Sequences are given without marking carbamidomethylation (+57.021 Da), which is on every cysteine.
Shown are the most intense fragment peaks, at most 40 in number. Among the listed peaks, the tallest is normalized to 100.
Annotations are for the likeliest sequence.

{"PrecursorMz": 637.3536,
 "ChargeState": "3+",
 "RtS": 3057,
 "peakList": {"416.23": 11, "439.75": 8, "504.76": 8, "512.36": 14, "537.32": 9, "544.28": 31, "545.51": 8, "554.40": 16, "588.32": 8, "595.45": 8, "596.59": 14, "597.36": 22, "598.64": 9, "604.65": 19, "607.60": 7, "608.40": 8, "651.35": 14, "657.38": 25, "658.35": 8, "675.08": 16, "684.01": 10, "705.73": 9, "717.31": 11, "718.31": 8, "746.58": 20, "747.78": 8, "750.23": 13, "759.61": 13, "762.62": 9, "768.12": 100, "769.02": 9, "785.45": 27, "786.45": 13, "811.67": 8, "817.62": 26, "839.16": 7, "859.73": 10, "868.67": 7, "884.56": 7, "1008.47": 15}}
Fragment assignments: y_3 = 416.23, b_9-H2O 2+ = 504.76, y_4 = 544.28, b_10-H2O 2+ = 554.40, y_5 = 657.38, y_5 13C = 658.35, b_12-H2O 2+ = 675.08, b_12 2+ = 684.01, y_13 2+ = 768.12, y_6 = 785.45, y_6 13C = 786.45, y_14 2+ = 817.62, b_15 2+ = 868.67, y_7 = 884.56, b_9-H2O = 1008.47
Peptide candidates:
#1 EFVPKPEAQVQLQQLR (prob. 0.99)
Formula: C86H140N24O25 | Explained intensity: 54% | Bonds covered: 8 of 15 | Observed mass: 1909.039 Da | Residues whose order the peaks leave open: E1-F2, P4-Q9, Q14-L15

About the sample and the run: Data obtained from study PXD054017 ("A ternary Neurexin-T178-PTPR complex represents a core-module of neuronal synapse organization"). Organisms in this study: Mus musculus and Rattus norvegicus. Sample conditions: material: brain membrane fraction; treatment: affinity purification with anti-NRX1A; method: Orbitrap Elite, CID top10. The digest was prepared with trypsin. Fragmentation = CID. Fragment masses are of low resolution, good to about 0.5 m/z.